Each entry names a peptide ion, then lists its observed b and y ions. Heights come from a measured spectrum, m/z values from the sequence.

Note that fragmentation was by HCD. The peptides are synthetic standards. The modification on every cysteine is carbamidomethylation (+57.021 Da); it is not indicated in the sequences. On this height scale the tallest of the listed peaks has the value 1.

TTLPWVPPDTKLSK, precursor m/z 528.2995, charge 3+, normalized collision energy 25
147.113/0.010 [y1]
203.103/0.200 [b2]
234.145/0.010 [y2]
288.689/0.090 [y5++]
316.187/0.030 [b3]
347.229/0.010 [y3]
394.729/0.030 [y7++]
413.239/0.020 [b4]
443.256/1.000 [y8++]
492.790/0.040 [y9++]
576.372/0.030 [y5]
585.830/0.040 [y10++]
599.319/0.070 [b5]
634.356/0.870 [y11++]
690.898/0.230 [y12++]
691.398/0.180 [y6]
698.387/0.050 [b6]
741.422/0.010 [y13++]
788.451/0.140 [y7]
885.504/0.640 [y8]
984.572/0.090 [y9]
1170.652/0.010 [y10]

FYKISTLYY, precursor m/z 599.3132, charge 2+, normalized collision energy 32
182.081/1.000 [y1]
311.139/0.090 [b2]
345.145/0.690 [y2]
439.234/0.080 [b3]
552.318/0.270 [b4]
639.350/0.060 [b5]
740.398/0.380 [b6]
853.482/0.500 [b7]
887.487/0.160 [y7]
1016.545/0.100 [b8]
1050.551/0.020 [y8]

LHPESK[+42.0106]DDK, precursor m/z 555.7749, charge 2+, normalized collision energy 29
147.113/0.030 [y1]
251.150/0.670 [b2]
262.140/0.050 [y2]
430.703/0.040 [y7++]
499.233/0.110 [y8++]
547.272/0.040 [y4]
634.304/0.070 [y5]
763.347/0.020 [y6]
849.410/0.010 [b7]
860.400/1.000 [y7]

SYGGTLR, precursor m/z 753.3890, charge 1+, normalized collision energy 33
175.119/1.000 [y1]
251.103/0.130 [b2]
288.203/0.130 [y2]
365.146/0.070 [b4]
446.272/0.090 [y4]
466.193/0.150 [b5]
503.294/0.110 [y5]

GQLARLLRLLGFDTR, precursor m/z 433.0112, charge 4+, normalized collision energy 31
175.119/0.060 [y1]
186.087/0.160 [b2]
276.167/0.950 [y2]
391.194/0.110 [y3]
453.945/0.040 [y11+++]
454.793/0.010 [b8++]
477.625/0.190 [y12+++]
515.319/1.000 [y13+++]
545.822/0.020 [y9++]
558.005/0.020 [y14+++]
595.283/0.060 [y5]
596.388/0.100 [b11++]
602.364/0.030 [y10++]
708.367/0.020 [y6]
821.452/0.020 [y7]

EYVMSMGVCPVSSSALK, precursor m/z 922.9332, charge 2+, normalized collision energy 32
147.113/0.090 [y1]
260.197/0.070 [y2]
293.113/1.000 [b2]
331.234/0.080 [y3]
392.182/0.410 [b3]
418.266/0.110 [y4]
474.745/0.040 [y9++]
505.298/0.180 [y5]
523.222/0.030 [b4]
592.330/0.450 [y6]
610.254/0.040 [b5]
788.451/0.740 [y8]
798.316/0.030 [b7]
948.482/0.730 [y9]
1047.550/0.140 [y10]
1104.572/0.690 [y11]
1235.612/0.270 [y12]
1322.644/0.410 [y13]
1453.685/0.270 [y14]
1552.753/0.050 [y15]

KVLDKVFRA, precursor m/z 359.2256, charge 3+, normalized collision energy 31
228.171/0.020 [b2]
246.156/0.060 [y2]
246.650/0.020 [y4++]
310.698/0.090 [y5++]
341.255/0.030 [b3]
368.211/0.060 [y6++]
393.224/1.000 [y3]
424.753/0.100 [y7++]
456.282/0.100 [b4]
474.287/0.060 [y8++]
492.293/0.700 [y4]
584.377/0.030 [b5]
620.388/0.260 [y5]
735.415/0.410 [y6]
848.499/0.080 [y7]

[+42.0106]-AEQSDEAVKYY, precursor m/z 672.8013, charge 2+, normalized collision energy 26
182.081/0.370 [y1]
243.098/0.210 [b2]
345.145/0.550 [y2]
371.156/0.200 [b3]
458.188/0.200 [b4]
473.239/1.000 [y3]
572.308/0.100 [y4]
573.215/0.100 [b5]
702.258/0.350 [b6]
772.388/0.100 [y6]
773.295/0.530 [b7]
872.363/0.170 [b8]
887.415/0.190 [y7]
974.447/0.220 [y8]
1102.505/0.160 [y9]
1163.521/0.220 [b10]

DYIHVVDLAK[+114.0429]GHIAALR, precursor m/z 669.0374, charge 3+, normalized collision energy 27
175.119/0.110 [y1]
279.098/0.317 [b2]
288.203/0.037 [y2]
340.714/0.110 [y6++]
359.240/0.049 [y3]
364.192/0.024 [b6++]
369.224/0.085 [y7++]
392.182/0.049 [b3]
430.277/0.195 [y4]
490.293/0.171 [y8++]
529.241/0.439 [b4]
543.361/0.159 [y5]
582.354/0.342 [y10++]
628.309/0.366 [b5]
634.835/0.024 [b10++]
639.867/0.305 [y11++]
680.420/0.122 [y6]
689.402/0.988 [y12++]
727.377/0.110 [b6]
731.875/0.098 [b12++]
737.442/0.378 [y7]
738.936/0.915 [y13++]
788.418/0.134 [b13++]
807.465/1.000 [y14++]
842.404/0.146 [b7]
864.007/0.134 [y15++]
915.997/0.049 [b16++]
955.488/0.073 [b8]
979.580/0.098 [y8]
1026.526/0.122 [b9]
1050.617/0.049 [y9]
1278.728/0.049 [y11]
1377.796/0.049 [y12]

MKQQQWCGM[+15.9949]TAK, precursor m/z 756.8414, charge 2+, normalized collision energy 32
147.113/0.340 [y1]
218.150/0.330 [y2]
260.143/0.980 [b2]
319.198/0.390 [y3]
388.201/1.000 [b3]
435.186/0.030 [y7++]
466.233/0.110 [y4]
516.260/0.180 [b4]
523.254/0.610 [y5]
597.746/0.030 [b9++]
644.318/0.150 [b5]
683.285/0.840 [y6]
691.321/0.360 [y11++]
830.398/0.120 [b6]
869.364/0.910 [y7]
990.428/0.100 [b7]
997.423/0.450 [y8]
1047.450/0.080 [b8]
1125.482/0.460 [y9]
1194.485/0.030 [b9]
1253.540/0.450 [y10]
1366.570/0.040 [b11]
1381.635/0.040 [y11]

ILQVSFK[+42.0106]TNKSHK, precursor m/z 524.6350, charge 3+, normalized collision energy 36
147.113/0.410 [y1]
227.175/0.380 [b2]
284.172/0.210 [y2]
355.234/0.080 [b3]
371.204/0.300 [y3]
442.751/0.220 [y7++]
499.299/0.090 [y4]
516.285/0.400 [y8++]
559.801/1.000 [y9++]
609.336/0.540 [y10++]
613.342/0.250 [y5]
673.365/0.300 [y11++]
714.389/0.690 [y6]
729.907/0.280 [y12++]
884.495/0.450 [y7]
1031.563/0.220 [y8]
1118.595/0.850 [y9]
1217.664/0.210 [y10]

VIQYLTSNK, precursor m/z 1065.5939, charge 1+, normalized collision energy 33
147.113/0.020 [y1]
213.160/0.130 [b2]
261.156/0.130 [y2]
341.218/1.000 [b3]
348.188/0.220 [y3]
449.235/0.490 [y4]
504.282/0.520 [b4]
562.320/0.320 [y5]
617.366/0.120 [b5]
718.413/0.070 [b6]
725.383/0.310 [y6]
853.441/0.160 [y7]
966.525/0.050 [y8]